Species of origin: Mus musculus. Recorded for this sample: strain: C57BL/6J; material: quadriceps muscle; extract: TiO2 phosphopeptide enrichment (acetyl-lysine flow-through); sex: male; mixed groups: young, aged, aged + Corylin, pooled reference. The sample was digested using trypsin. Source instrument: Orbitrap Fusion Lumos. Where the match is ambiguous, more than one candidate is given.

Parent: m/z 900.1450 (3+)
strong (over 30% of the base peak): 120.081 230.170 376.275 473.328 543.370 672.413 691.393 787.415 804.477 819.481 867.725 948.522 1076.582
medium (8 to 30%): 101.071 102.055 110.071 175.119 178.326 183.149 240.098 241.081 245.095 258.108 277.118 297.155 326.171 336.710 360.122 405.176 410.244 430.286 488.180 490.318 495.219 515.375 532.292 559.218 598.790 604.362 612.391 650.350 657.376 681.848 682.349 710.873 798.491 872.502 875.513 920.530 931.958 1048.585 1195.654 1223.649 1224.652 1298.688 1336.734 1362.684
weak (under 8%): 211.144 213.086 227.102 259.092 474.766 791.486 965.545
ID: [TMT6plex]-K[Lactyl]IEFEQFLPMMQAISNNK[TMT6plex], favoured
Precursor neutral mass: 2697.413 Da
Fragment annotation: {"imm. Q": 101.07, "imm. E": 102.06, "imm. F": 120.08, "LP-CO internal": 183.15, "LP internal": 211.14, "intact tag": 230.17, "EQ-H2O internal": 240.10, "EQ internal": 258.11, "EF internal": 277.12, "b3++": 336.71, "y1": 376.28, "FEQ internal": 405.18, "b4++": 410.24, "b1": 430.29, "b5++": 474.77, "y2": 490.32, "a2": 515.38, "b2": 543.37, "y3": 604.36, "b3": 672.41, "y4": 691.39, "a4": 791.49, "y5": 804.48, "b4": 819.48, "y6": 875.51, "a5": 920.53, "b5": 948.52, "a6": 1048.59, "b6": 1076.58, "a7": 1195.65, "b7": 1223.65, "b7 isotope": 1224.65, "b8": 1336.73}